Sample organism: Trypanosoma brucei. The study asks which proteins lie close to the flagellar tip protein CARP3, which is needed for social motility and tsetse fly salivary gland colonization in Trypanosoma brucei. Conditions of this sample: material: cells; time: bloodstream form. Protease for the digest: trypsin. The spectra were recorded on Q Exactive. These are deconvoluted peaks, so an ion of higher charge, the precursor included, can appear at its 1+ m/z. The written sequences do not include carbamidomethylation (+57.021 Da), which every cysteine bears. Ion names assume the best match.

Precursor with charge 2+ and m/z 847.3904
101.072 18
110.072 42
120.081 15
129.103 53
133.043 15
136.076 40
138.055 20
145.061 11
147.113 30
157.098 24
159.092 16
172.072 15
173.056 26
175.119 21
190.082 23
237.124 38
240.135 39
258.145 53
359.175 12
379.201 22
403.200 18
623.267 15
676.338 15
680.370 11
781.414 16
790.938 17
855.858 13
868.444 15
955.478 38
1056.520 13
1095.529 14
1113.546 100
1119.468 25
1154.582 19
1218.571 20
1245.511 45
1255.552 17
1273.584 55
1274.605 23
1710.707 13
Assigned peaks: y1 at 147.113, y3 at 379.201, y6 at 680.370, y7 at 781.414, y8 at 868.444, y9 at 955.478, y10 at 1056.520, y11 at 1113.546, y12 at 1273.584, b2 at 157.098, b3 at 258.145, y11-H2O at 1095.529, b3-H2O at 240.135, b4-H2O at 403.200, a2 at 129.103, imm. C(cam) at 133.043, imm. Y at 136.076
Candidates, best first:
  GVTYCGTSSTSTLTMK 99%
Mods: only the fixed ones | Chemical formula: C69H116N18O27S2 | Error: -2.1 ppm | Intensity explained: 54% | Bonds covered: 11 of 15 | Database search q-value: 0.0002 | Protein match: tRNA 4-demethylwyosine synthase (AdoMet-dependent) (Tb07.21H15.230, Q57XT3) | Organism: Trypanosoma brucei | Precursor neutral mass: 1692.766 Da | Order not fixed by the main ion series: G1-V2, S11-L13, T14-M15